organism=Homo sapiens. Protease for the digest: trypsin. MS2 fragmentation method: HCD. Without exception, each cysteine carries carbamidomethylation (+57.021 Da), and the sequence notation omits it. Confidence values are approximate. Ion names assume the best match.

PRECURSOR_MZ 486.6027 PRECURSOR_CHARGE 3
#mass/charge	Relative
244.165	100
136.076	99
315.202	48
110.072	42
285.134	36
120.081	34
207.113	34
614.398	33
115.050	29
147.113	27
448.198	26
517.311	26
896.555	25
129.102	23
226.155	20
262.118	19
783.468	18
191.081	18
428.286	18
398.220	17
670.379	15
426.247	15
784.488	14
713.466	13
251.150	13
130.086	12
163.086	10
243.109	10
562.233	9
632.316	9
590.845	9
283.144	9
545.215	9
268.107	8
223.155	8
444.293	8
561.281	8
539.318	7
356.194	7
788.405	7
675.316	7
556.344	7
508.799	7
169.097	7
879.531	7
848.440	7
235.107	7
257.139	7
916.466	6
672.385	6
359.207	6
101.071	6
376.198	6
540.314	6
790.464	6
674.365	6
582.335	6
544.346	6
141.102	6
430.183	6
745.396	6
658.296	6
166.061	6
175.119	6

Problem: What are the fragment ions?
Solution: 244.165 (y2+) | 136.076 (immonium Y) | 315.202 (y3+) | 110.072 (immonium H) | 285.134 (int(FH)) | 120.081 (immonium F) | 115.050 (b1+) | 147.113 (y1+) | 448.198 (int(YFH)) | 517.311 (y9++) | 896.555 (y8+) | 129.102 (y1-H2O+) | 226.155 (y2-H2O+) | 783.468 (y7+) | 428.286 (y4+) | 398.220 (int(FHL)) | 251.150 (int(HL)) | 130.086 (y1-NH3+) | 243.109 (int(NQ)) | 590.845 (y10++) | 223.155 (int(HL-CO)) | 561.281 (int(YFHL)) | 539.318 (y5-NH3+) | 356.194 (int(LNQ)) | 788.405 (b6+) | 556.344 (y5+) | 508.799 (y9-NH3++) | 169.097 (int(AP)) | 879.531 (y8-NH3+) | 257.139 (int(FH-CO)) | 101.071 (immonium Q) | 582.335 (y10-NH3++) | 141.102 (int(AP-CO))

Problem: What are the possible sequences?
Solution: [Carbamyl]-AYFHLLNQIAPK (prob. 99%)

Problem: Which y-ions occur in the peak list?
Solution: y1, y2, y3, y4, y5, y7, y8, y9 and y10.

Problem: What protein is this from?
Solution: Plastin-1 (PLS1, Q14651), residues 300 to 311; the same sequence is also encoded elsewhere (other genes: 1).